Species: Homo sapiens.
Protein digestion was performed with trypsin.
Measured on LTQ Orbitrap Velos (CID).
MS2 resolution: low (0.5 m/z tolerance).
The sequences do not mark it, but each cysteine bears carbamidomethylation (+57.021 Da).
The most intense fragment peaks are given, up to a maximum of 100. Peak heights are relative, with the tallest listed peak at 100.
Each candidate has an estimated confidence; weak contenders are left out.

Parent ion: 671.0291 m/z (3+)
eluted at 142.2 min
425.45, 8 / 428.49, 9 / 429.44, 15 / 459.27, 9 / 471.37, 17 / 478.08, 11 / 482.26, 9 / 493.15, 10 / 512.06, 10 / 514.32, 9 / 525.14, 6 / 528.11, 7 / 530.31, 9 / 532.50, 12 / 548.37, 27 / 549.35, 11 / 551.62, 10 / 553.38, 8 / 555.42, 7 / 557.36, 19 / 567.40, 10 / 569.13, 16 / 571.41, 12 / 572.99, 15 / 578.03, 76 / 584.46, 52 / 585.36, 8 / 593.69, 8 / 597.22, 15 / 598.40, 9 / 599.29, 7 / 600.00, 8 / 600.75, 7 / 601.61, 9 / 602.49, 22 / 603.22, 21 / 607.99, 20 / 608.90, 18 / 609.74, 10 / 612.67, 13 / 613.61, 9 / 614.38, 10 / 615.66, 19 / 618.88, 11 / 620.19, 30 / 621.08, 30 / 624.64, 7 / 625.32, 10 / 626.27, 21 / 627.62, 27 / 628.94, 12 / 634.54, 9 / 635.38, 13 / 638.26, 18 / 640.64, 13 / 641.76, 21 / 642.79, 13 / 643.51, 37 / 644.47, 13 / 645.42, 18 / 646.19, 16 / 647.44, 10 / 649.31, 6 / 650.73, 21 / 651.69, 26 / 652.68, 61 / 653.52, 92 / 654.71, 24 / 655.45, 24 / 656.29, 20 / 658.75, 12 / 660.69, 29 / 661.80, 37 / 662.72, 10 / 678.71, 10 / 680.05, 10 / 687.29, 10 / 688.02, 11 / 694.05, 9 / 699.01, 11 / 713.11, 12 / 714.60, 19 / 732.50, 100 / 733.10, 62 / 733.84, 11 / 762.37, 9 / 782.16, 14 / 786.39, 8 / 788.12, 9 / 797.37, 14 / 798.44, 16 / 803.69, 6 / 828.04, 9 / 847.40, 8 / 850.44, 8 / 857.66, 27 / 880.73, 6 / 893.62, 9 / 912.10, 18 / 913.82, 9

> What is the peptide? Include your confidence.
TSPYVLPVPFLNVLNGGSH, very strong

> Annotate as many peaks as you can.
y5 471.37
b9++ 478.08
b5 548.37
b5 13C 549.35
b10++ 551.62
y11++ 578.03
y6 584.46
y6 13C 585.36
y12++ 627.62
b6-H2O 643.51
b6-H2O 13C 644.47
y14++ 732.50
y15++ 782.16
b8 857.66

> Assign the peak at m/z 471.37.
m/z 471.37 = y5; the last 5 residues (NGGSH), charge 1+.

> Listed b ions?
b5, b8, b9 and b10.

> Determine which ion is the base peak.
m/z: 732.50 | Ion: y14++ | Description: the last 14 residues (LPVPFLNVLNGGSH), charge 2+

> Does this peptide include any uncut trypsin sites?
Zero.